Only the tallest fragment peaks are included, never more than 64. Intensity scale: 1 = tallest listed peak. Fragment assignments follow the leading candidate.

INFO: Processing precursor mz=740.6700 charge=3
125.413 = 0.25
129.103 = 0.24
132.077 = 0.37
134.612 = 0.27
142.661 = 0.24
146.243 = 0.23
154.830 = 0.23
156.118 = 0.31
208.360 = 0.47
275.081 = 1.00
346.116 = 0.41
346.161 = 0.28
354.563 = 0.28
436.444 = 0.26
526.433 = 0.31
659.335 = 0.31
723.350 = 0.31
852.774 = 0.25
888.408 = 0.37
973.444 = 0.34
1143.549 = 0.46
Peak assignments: 275.081 [b2]; 346.116 [b3]; 659.335 [y5]; 888.408 [y17^2+]; 1143.549 [y11]
Putative IDs:
1. NC[Carbamidomethyl]AVSC[Carbamidomethyl]AGEKGGVAEAC[Carbamidomethyl]PNIR, 0.90
Mods: carbamidomethylation on C2, carbamidomethylation on C6 and carbamidomethylation on C17
Calculated mass: 2218.9882 Da
Mass error: +0.0 ppm
Bond coverage: 5 of 20

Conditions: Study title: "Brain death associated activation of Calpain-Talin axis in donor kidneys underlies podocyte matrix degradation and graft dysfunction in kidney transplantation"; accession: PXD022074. Biological source: Homo sapiens. Sample details: run type: fraction series; material: kidney cortex biopsy, pooled; fraction: gel slice 12. The sample was digested using trypsin. Note that the instrument was Q Exactive HF.